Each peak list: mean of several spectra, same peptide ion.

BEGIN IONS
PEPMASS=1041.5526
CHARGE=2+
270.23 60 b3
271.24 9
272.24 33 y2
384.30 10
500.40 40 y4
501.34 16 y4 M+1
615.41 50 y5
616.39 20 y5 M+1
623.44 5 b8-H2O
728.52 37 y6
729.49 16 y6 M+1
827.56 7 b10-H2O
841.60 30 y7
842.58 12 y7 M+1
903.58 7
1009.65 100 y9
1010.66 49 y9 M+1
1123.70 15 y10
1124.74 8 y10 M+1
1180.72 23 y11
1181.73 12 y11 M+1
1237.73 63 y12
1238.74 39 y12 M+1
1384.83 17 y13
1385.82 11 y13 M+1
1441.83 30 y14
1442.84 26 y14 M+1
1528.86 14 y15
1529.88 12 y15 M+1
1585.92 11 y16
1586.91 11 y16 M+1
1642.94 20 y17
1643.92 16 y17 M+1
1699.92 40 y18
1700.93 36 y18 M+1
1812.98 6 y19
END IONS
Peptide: AVVIGGGSGFGGNPALIDDLPR [firm]
Elemental formula: C92H148N26O29 | Share of listed intensity explained: 97% | Cleavages seen: 16 of 21

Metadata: The biological material was derived from Zea mays. Fragmentation | HCD. MS2 resolution: low (0.5 m/z tolerance).